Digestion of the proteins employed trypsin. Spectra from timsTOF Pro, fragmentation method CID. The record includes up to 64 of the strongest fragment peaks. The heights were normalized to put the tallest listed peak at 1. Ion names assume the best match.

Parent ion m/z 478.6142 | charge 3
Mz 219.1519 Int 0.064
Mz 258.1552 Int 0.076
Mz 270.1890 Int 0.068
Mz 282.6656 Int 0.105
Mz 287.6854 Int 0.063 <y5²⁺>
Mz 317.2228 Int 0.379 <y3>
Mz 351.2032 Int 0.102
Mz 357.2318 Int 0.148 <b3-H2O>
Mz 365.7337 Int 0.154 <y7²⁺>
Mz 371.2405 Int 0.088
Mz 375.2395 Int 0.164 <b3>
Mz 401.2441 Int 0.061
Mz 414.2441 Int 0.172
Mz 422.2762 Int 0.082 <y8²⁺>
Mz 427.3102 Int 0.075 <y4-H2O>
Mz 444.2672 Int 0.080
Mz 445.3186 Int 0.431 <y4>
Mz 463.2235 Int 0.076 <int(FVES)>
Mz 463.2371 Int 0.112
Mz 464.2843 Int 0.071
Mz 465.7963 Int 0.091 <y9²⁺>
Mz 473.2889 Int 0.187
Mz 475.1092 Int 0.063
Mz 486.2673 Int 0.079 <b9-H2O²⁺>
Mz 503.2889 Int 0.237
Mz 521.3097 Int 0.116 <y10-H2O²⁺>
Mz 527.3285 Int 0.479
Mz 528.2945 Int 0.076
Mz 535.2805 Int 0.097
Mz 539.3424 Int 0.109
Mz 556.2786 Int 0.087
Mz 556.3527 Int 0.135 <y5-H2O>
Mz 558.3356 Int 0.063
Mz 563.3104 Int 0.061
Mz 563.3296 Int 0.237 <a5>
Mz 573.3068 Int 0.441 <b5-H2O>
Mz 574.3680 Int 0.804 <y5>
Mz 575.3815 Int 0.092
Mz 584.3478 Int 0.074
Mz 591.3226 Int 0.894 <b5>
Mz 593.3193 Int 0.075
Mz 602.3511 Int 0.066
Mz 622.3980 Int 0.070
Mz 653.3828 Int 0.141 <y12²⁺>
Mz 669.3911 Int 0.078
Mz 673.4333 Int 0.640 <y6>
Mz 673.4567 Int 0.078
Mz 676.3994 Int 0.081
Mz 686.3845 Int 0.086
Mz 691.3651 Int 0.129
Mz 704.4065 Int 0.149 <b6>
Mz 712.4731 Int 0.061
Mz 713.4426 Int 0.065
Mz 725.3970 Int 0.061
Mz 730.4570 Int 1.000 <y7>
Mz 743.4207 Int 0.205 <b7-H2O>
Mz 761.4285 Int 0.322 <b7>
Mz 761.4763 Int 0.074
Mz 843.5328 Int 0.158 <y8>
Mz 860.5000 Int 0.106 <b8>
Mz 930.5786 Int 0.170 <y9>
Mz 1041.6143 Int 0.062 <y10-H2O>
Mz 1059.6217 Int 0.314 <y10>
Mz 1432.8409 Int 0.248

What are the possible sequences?
KFVESLGVEKIGK (high, 99%)

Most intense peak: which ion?
The signal at m/z 730.4570 is annotated y7: the last 7 residues (GVEKIGK), charge 1+.

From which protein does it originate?
Ribulose bisphosphate carboxylase/oxygenase activase, chloroplastic (RCA, P10896), residues 359 to 371; number of other genes with the same peptide: 1.

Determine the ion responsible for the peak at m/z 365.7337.
At m/z 365.7337 the ion is y7²⁺, which denotes the last 7 residues (GVEKIGK), charge 2+.